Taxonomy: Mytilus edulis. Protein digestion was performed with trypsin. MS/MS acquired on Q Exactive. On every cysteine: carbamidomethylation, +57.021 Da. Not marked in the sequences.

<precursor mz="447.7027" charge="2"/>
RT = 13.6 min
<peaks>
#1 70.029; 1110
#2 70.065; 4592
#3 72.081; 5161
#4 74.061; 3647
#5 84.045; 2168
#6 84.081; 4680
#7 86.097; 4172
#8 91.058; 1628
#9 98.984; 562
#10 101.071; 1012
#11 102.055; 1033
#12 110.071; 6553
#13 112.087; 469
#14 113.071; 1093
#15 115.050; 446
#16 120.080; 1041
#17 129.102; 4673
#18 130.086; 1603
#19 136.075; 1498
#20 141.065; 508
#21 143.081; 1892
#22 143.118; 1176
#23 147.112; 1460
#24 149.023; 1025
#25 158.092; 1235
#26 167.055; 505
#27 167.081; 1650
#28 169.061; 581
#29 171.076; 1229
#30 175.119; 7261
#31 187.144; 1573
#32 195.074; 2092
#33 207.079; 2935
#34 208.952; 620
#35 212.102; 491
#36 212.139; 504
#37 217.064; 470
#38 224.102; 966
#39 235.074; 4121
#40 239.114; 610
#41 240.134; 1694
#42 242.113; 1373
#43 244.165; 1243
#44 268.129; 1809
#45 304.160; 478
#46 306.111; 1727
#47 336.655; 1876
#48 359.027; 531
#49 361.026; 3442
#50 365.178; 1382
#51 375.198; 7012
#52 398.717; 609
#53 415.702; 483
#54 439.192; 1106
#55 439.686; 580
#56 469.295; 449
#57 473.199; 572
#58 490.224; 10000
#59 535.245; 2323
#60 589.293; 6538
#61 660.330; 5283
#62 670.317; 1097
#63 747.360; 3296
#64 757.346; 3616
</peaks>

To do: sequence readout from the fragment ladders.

A neutral mass of 893.391 Da follows from the precursor at m/z 447.7027 with charge 2+.

Reading the y ions from the C-terminus, with water plus a proton (19.018) as the start:
y1 175.119: +156.101 = R
y2 304.160: +129.041 = E
y3 375.198: +71.038 = A
y4 490.224: +115.026 = D
y5 589.293: +99.069 = V
y6 660.330: +71.037 = A
y7 747.360: +87.030 = S
What remains between the final y ion and the whole peptide (MH+)? 147.04 = M(+15.99)

From a start of one proton (1.007), the b ions read from the N-terminal end:
b2 235.074: +234.067 = a gap, perhaps M(+15.99) + S
b3 306.111: +71.037 = A

The assignment is M(+15.99)SAVDAER, and calculation gives its mass as 893.391 Da.

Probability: 99%
Peaks accounted for: 490.224 is y4, 175.119 is y1, 375.198 is y3, 589.293 is y5, 660.330 is y6, 72.081 is V immonium, 235.074 is b2, 747.360 is y7, 207.079 is a2, 84.045 is E-H2O immonium, 306.111 is b3, 365.178 is y7-H2O^2+, 242.113 is b3-CH4SO, 158.092 is y1-NH3, 171.076 is b2-CH4SO, 439.192 is precursor-NH3^2+, 102.055 is E immonium, 473.199 is y4-NH3, 415.702 is precursor-CH4SO^2+, 304.160 is y2, 217.064 is b2-H2O, 112.087 is R-NH3 immonium